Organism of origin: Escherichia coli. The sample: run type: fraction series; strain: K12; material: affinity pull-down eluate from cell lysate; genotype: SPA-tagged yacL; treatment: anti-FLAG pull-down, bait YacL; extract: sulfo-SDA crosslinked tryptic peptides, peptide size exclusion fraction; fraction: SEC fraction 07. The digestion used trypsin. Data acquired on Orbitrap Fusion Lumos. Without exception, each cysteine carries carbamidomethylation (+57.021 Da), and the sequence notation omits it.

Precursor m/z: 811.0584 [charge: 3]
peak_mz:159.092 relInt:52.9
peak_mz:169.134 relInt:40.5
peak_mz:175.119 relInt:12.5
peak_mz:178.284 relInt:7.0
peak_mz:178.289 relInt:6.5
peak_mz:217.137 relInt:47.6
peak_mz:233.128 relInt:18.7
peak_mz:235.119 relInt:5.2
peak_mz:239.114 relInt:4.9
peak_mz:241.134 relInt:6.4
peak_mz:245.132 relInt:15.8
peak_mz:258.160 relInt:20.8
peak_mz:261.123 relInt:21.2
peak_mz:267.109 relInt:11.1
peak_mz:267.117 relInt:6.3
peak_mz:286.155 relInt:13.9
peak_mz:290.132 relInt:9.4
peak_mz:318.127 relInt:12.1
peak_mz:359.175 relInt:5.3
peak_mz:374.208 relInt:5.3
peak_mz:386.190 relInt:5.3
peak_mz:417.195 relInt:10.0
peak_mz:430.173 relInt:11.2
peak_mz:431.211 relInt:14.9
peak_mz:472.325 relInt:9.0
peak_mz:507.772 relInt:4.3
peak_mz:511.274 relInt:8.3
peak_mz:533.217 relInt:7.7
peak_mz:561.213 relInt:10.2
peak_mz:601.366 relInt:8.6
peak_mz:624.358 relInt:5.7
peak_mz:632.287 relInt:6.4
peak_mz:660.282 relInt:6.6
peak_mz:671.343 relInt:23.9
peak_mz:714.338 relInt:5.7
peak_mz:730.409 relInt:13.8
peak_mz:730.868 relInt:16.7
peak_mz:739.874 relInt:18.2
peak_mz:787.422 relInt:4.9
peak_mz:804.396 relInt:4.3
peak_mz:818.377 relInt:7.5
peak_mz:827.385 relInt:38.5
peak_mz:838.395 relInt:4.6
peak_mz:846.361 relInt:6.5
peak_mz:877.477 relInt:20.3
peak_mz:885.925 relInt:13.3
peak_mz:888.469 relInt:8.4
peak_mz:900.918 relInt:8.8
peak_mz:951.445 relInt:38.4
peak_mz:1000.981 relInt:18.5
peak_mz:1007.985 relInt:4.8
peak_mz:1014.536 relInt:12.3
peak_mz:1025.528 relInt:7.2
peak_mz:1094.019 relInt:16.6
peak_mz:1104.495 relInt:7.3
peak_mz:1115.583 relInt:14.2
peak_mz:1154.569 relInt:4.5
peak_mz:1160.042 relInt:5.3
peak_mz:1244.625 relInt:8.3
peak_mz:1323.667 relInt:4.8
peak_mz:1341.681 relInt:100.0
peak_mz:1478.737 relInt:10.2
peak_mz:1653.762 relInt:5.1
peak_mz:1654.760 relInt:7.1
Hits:
  IMWVMYEHPETHFEELALR: 99%
Modifications: none
Molecular formula: C112H163N27O30S2
Monoisotopic mass: 2430.1501 Da
Intensity explained: 68%
Backbone bonds with an ion: 15 of 18
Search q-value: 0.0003
Species: Escherichia coli
Measured neutral mass: 2430.153 Da
Order not shown by the fragments: I1-M2, L16-L18
Identified fragments:
- y11, 1341.681
- W immonium, 159.092
- a2, 217.137
- y15^2, 951.445
- y11^2, 671.343
- internal-WV-CO, 258.160
- y7, 877.477
- y16^2, 1000.981
- y12^2, 739.874
- y12-H2O^2, 730.868
- y17^2, 1094.019
- b2, 245.132
- b3, 431.211
- y9, 1115.583
- internal-WV, 286.155
- y6, 730.409
- y14^2, 885.925
- y1, 175.119
- y8, 1014.536
- internal-MW, 318.127
- internal-YEH, 430.173
- internal-EH, 267.109
- internal-MYEH, 561.213
- y12, 1478.737
- internal-MWV, 417.195
- internal-MW-CO, 290.132
- y4, 472.325
- y5, 601.366
- y10, 1244.625
- internal-HP, 235.119
- internal-TH, 239.114
- y11-H2O, 1323.667
- y13^2, 804.396
- y8^2, 507.772